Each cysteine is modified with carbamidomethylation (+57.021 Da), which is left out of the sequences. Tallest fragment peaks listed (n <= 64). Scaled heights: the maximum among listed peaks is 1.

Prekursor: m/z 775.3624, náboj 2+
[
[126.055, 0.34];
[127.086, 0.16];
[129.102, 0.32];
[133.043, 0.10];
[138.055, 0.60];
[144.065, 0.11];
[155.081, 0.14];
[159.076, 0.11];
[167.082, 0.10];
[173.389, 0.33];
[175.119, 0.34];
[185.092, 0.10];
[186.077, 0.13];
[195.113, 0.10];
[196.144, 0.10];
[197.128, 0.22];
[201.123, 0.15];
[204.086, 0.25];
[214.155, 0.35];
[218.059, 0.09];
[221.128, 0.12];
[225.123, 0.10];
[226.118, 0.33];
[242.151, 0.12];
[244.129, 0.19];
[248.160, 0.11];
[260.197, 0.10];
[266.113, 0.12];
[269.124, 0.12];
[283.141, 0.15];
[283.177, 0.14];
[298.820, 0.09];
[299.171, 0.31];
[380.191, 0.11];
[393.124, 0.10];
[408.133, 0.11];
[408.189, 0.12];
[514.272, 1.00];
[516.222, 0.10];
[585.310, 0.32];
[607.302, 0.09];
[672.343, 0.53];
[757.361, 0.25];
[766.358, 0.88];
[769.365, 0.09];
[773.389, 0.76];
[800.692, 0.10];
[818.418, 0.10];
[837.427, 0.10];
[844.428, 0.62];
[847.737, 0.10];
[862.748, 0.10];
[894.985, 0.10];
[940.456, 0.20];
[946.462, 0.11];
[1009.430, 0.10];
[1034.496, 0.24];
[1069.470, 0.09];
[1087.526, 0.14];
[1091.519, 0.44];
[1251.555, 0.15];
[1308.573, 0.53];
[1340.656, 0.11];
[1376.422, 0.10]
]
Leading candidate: QLGCGW[Trp->Kynurenin]ATSAPGNAR [0.90]
Modifications: oxidation to kynurenine on W6; Elemental formula: C63H100N22O22S; Monoisotopic mass: 1548.7103 Da; Error: -0.1 ppm; Share of listed intensity explained: 57%; Neutral mass: 1548.710 Da
Explained peaks: 127.086 int PG-CO | 133.043 C(cam) immonium | 155.081 int PG | 159.076 int SA | 175.119 y1 | 214.155 a2 | 218.059 int GC | 225.123 b2-NH3 | 226.118 int APG | 242.151 b2 | 269.124 int PGN | 299.171 b3 | 408.133 int CGW[Trp->Kynurenin] | 514.272 y5 | 516.222 b5 | 585.310 y6 | 672.343 y7 | 766.358 prec-H2O 2+ | 773.389 y8 | 844.428 y9 | 1034.496 y10 | 1091.519 y11 | 1251.555 y12 | 1308.573 y13

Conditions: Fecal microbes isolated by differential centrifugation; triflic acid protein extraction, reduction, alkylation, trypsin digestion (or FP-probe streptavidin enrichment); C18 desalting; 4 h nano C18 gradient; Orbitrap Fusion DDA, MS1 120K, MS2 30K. The digestion used trypsin. Spectra from Orbitrap Fusion, fragmentation method HCD.